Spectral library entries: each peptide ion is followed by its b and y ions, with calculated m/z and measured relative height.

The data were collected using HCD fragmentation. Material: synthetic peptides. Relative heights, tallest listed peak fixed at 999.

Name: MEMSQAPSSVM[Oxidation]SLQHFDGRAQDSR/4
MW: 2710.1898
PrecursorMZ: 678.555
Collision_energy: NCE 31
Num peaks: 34
175.119 85 y1
261.090 824 b2
262.151 999 y2
392.131 107 b3
395.202 314 y7^2
396.855 16 y10^3
452.715 20 y8^2
479.163 44 b4
505.237 36 y4
506.247 28 y13^3
526.249 58 y9^2
555.258 41 y14^3
576.274 37 y5
588.281 39 y15^3
594.779 95 y10^2
607.221 29 b5
617.292 85 y16^3
646.302 97 y17^3
658.808 122 y11^2
678.259 39 b6
678.653 719 y18^3
702.332 173 y19^3
715.350 60 y12^2
732.375 32 y6
758.866 226 y13^2
789.396 119 y7
817.356 15 b22^3
832.384 167 y14^2
881.918 85 y15^2
925.434 128 y16^2
968.950 161 y17^2
1017.477 380 y18^2
1052.995 83 y19^2
1188.550 16 y10

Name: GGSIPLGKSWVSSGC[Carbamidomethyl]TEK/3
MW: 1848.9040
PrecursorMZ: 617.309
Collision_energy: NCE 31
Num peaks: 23
115.050 7 b2
147.113 70 y1
202.082 175 b3
276.155 25 y2
315.166 74 b4
341.147 9 y6^2
377.203 36 y3
384.663 12 y7^2
537.234 24 y4
594.255 80 y5
634.801 28 y11^2
663.311 149 y12^2
681.287 110 y6
719.853 90 y13^2
768.380 999 y14^2
797.452 18 b9
824.922 17 y15^2
867.388 125 y8
983.531 30 b10
1053.467 70 y9
1140.499 140 y10
1325.615 37 y12
1438.699 9 y13

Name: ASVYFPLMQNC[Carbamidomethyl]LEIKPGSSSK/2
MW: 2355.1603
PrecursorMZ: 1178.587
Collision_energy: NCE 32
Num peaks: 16
147.113 258 y1
258.145 533 b3
421.208 241 b4
562.283 999 y6
690.378 504 y7
803.462 217 y8
894.953 958 y16^2
932.505 126 y9
968.487 496 y17^2
1045.589 130 y10
1205.620 136 y11
1319.662 336 y12
1447.721 239 y13
1578.761 247 y14
1788.898 946 y16
1935.967 191 y17

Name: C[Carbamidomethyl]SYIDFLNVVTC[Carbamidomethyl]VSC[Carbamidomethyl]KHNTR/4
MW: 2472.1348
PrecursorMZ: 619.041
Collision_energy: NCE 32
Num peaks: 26
175.119 110 y1
248.070 110 b2
276.167 28 y2
390.210 96 y3
411.133 131 b3
421.529 31 y10^3
451.717 87 y7^2
501.251 111 y8^2
524.217 69 b4
527.268 259 y4
581.266 236 y9^2
631.790 967 y10^2
639.244 235 b5
655.363 62 y5
681.324 999 y11^2
730.858 146 y12^2
786.313 263 b6
787.880 388 y13^2
815.394 75 y6
844.422 64 y14^2
899.397 64 b7
902.426 257 y7
1001.495 92 y8
1013.440 86 b8
1161.525 60 y9
1262.573 70 y10

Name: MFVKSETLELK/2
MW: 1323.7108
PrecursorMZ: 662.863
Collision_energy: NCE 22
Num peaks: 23
147.113 296 y1
260.197 822 y2
279.116 906 b2
378.185 369 b3
389.239 139 y3
474.274 174 y8^2
502.324 62 y4
506.280 151 b4
523.808 851 y9^2
533.268 93 b9^2
593.312 86 b5
597.342 489 y10^2
603.371 117 y5
722.354 101 b6
732.414 162 y6
819.446 999 y7
823.402 59 b7
936.486 75 b8
947.541 719 y8
1046.609 444 y9
1065.529 594 b9
1178.613 230 b10
1193.678 111 y10

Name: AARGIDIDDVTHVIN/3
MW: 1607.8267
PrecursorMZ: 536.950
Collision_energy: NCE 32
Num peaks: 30
133.061 656 y1
143.081 12 b2
235.148 3 b5^2
246.145 43 y2
292.661 94 b6^2
299.183 32 b3
341.698 10 y6^2
345.213 11 y3
349.203 24 b7^2
356.204 11 b4
406.717 54 b8^2
464.230 44 b9^2
469.288 111 b5
482.272 49 y4
513.267 32 y9^2
513.764 17 b10^2
564.288 45 b11^2
583.320 143 y5
584.315 999 b6
632.818 475 b12^2
682.352 265 b13^2
697.399 137 b7
738.894 35 b14^2
797.415 65 y7
812.426 81 b8
912.442 58 y8
927.453 165 b9
1026.521 30 b10
1127.569 123 b11
1264.628 5 b12

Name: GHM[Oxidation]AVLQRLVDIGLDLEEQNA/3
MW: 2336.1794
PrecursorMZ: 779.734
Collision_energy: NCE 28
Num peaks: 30
195.088 296 b2
204.098 355 y2
332.156 111 y3
342.123 99 b3
413.160 115 b4
455.240 57 b8^2
461.199 20 y4
511.782 66 b9^2
561.316 176 b10^2
618.830 497 b11^2
625.313 77 b6
675.372 378 b12^2
703.326 20 y6
703.882 558 b13^2
753.371 52 b7
760.424 255 b14^2
817.938 999 b15^2
874.480 383 b16^2
909.472 39 b8
913.486 234 y16^2
939.001 370 b17^2
963.021 23 y17^2
1003.522 150 b18^2
1022.556 59 b9
1067.552 75 b19^2
1121.625 121 b10
1236.652 107 b11
1315.638 23 y12
1349.736 100 b12
1519.841 27 b14

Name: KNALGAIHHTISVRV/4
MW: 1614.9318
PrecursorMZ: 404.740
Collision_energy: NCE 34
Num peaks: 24
118.086 52 y1
243.145 75 b2
269.161 63 b8^3
274.187 93 y2
314.182 411 b3
373.256 143 y3
397.232 219 y11^3
403.238 23 b8^2
406.243 190 y7^2
427.266 18 b4
460.288 999 y4
471.767 74 b9^2
474.772 353 y8^2
484.288 122 b5
555.325 137 b6
566.833 23 y10^2
573.372 192 y5
595.344 316 y11^2
651.886 47 y12^2
668.409 38 b7
674.420 408 y6
805.468 109 b8
811.478 430 y7
948.537 59 y8

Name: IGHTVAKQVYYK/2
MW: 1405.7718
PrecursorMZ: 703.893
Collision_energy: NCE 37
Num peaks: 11
147.113 975 y1
308.172 835 b3
310.176 999 y2
409.219 185 b4
418.243 156 b8^2
473.239 199 y3
579.325 166 b6
647.351 140 y11^2
899.499 436 y7
998.567 250 y8
1099.615 534 y9

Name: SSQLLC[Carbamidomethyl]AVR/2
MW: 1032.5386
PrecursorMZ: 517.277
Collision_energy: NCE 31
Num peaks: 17
175.071 111 b2
175.119 145 y1
253.131 16 y4^2
274.187 69 y2
303.130 169 b3
309.673 51 y5^2
345.224 166 y3
366.215 5 y6^2
416.214 135 b4
430.245 19 y7^2
473.761 9 y8^2
505.255 711 y4
529.298 20 b5
618.339 999 y5
731.423 837 y6
859.482 264 y7
946.514 13 y8

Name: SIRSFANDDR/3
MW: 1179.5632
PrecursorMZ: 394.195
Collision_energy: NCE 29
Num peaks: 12
175.119 916 y1
201.123 265 b2
290.146 999 y2
357.224 124 b3
405.173 334 y3
444.257 287 b4
490.731 365 y8^2
519.216 730 y4
547.273 66 y9^2
590.253 255 y5
591.325 579 b5
662.362 238 b6

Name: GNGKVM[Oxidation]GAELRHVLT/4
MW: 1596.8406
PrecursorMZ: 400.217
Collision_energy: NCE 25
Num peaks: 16
120.066 999 y1
172.072 202 b2
233.150 218 y2
369.735 103 y6^2
414.561 66 y11^3
422.884 57 b12^3
434.256 76 y7^2
457.259 78 y12^3
469.775 41 y8^2
476.266 888 y13^3
498.285 582 y9^2
571.803 196 y10^2
621.337 268 y11^2
633.822 350 b12^2
683.356 107 b13^2
738.462 31 y6